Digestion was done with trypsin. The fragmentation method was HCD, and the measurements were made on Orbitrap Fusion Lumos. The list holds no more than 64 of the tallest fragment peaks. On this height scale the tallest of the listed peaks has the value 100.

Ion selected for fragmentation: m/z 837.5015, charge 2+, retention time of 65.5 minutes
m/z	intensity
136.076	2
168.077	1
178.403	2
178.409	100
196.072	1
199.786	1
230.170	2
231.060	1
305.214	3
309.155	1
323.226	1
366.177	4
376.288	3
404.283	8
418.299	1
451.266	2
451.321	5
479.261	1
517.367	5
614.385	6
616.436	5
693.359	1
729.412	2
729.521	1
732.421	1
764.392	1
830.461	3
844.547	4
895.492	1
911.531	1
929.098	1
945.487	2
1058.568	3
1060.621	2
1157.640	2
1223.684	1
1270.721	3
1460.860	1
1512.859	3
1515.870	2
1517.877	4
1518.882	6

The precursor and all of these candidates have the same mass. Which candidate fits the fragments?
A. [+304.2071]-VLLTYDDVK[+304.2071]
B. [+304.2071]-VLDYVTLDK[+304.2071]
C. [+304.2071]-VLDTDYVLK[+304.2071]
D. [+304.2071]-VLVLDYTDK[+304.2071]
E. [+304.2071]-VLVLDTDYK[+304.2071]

Final answer: E, [+304.2071]-VLVLDTDYK[+304.2071].

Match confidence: near certain
Peaks accounted for:
immonium Y: 136.08
cleaved tag: 305.21
a1: 376.29
b1: 404.28
y1: 451.32
b2: 517.37
y2: 614.39
b3: 616.44
y3: 729.41
b4: 729.52
y4: 830.46
b5: 844.55
y5: 945.49
y6: 1058.57
b7: 1060.62
y7: 1157.64
b8: 1223.68
y8: 1270.72